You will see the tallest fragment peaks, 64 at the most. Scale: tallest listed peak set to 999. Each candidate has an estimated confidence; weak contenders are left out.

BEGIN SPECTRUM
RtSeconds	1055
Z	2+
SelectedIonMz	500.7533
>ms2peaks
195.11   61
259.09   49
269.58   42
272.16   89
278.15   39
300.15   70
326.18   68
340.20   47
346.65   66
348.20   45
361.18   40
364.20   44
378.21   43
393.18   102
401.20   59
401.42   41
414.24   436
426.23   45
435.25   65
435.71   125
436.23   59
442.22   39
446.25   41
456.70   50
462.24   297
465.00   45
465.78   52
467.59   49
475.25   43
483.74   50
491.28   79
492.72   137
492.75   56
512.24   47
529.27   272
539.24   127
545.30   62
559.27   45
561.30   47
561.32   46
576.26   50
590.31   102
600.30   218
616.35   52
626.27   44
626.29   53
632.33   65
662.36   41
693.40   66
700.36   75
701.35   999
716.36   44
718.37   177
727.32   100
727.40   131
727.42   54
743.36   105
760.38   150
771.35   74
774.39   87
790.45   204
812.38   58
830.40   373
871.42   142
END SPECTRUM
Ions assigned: 272.16 [a2]; 300.15 [b2]; 326.18 [y3-NH3]; 401.20 [b3]; 414.24 [y4]; 512.24 [y5-NH3]; 529.27 [y5]; 600.30 [y6]; 701.35 [y7]; 812.38 [y8-H2O]; 830.40 [y8]
Rank 1: (+57.02)-LETADAPAR [0.85]; else something unlisted [0.15]
Elemental formula: C41H69N13O16
Theoretical neutral mass: 999.4985 Da
Mass error: -6.5 ppm
Backbone bonds with an ion: 5 of 8
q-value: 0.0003
Source protein: Insulin receptor substrate 4 (IRS4, O14654)
Observed mass: 999.492 Da
Stretches of unproven order: A6-R9

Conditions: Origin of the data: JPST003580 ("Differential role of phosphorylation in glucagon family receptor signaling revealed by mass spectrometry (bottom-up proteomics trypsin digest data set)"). The sample analysed here came from Homo sapiens. The sample: strain: FreeStyle 293-F; material: cells; treatment: vehicle (DMSO); time: 10 min. Proteins were subjected to digestion with trypsin.